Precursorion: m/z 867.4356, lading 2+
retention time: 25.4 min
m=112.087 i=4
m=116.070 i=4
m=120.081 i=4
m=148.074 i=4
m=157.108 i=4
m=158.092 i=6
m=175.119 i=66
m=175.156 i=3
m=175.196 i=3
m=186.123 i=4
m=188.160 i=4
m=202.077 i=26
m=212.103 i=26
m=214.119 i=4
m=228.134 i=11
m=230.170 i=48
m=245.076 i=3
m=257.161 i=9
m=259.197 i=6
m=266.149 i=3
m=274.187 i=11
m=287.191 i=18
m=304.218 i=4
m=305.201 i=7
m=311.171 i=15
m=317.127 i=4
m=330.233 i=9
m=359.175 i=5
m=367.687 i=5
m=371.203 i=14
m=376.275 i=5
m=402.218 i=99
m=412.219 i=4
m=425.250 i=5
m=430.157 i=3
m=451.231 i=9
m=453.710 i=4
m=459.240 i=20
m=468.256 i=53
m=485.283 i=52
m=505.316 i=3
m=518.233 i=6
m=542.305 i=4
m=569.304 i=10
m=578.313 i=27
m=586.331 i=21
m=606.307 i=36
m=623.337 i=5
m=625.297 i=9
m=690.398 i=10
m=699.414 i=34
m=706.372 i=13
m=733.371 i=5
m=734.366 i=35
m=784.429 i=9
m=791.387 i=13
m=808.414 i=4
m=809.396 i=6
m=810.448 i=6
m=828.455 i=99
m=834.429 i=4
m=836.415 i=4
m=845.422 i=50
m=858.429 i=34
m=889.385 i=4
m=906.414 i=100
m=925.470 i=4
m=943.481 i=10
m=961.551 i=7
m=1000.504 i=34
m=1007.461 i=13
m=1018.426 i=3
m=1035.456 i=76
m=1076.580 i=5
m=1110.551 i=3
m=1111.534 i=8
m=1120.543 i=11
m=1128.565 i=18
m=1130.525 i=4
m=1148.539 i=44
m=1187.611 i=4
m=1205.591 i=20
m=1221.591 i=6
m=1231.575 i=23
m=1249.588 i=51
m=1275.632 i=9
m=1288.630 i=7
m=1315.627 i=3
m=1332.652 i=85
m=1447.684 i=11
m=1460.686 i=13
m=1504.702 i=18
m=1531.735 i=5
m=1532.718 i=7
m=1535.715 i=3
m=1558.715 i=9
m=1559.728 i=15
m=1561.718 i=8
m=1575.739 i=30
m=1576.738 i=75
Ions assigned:
| m/z | ion |
|---|---|
| 175.119 | y1 |
| 274.187 | y2 |
| 485.283 | y4 |
| 586.331 | y5 |
| 699.414 | y6 |
| 828.455 | y7 |
| 943.481 | y8 |
| 1000.504 | y9 |
| 1128.565 | y10 |
| 1275.632 | y11 |
| 1332.652 | y12 |
| 1447.684 | y13 |
| 287.191 | b1 |
| 402.218 | b2 |
| 459.240 | b3 |
| 606.307 | b4 |
| 734.366 | b5 |
| 791.387 | b6 |
| 906.414 | b7 |
| 1035.456 | b8 |
| 1148.539 | b9 |
| 1249.588 | b10 |
| 1460.686 | b12 |
| 157.108 | y1-H2O |
| 158.092 | y1-NH3 |
| 257.161 | y2-NH3 |
| 371.203 | y3-NH3 |
| 468.256 | y4-NH3 |
| 569.304 | y5-NH3 |
| 810.448 | y7-H2O |
| 925.470 | y8-H2O |
| 1110.551 | y10-H2O |
| 1111.534 | y10-NH3 |
| 1315.627 | y12-NH3 |
| 889.385 | b7-NH3 |
| 1018.426 | b8-NH3 |
| 1130.525 | b9-H2O |
| 1231.575 | b10-H2O |
| 259.197 | a1 |
| 578.313 | a4 |
| 706.372 | a5 |
| 1007.461 | a8 |
| 1120.543 | a9 |
| 1221.591 | a10 |
| 858.429 | precursor-H2O 2+ |
| 186.123 | internal NV-CO |
| 212.103 | internal PN |
| 214.119 | internal NV |
| 245.076 | internal DE |
| 311.171 | internal PNV |
| 412.219 | internal TPNV |
| 430.157 | internal QGDE |
| 112.087 | immonium R-NH3 |
| 120.081 | immonium F |
| 230.170 | tag ion |
Proposed sequence: [TMT6plex]-GDGFQGDEITPNVR (0.99)
Modified residues: a TMT 6/10/11-plex tag on the N-terminus | Calculated monoisotopic mass: 1732.8583 Da | Precursor mass error: -1.0 ppm | Matched intensity: 75% | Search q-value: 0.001

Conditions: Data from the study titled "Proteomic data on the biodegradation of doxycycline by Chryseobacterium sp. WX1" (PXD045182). In terms of species, the sample is from Chryseobacterium sp. P567. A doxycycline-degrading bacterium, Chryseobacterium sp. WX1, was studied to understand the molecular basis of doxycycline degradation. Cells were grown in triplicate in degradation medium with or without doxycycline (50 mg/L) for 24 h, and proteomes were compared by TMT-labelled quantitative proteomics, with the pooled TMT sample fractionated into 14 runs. The enzyme used for digestion was trypsin. Instrument: Orbitrap Exploris 480, HCD.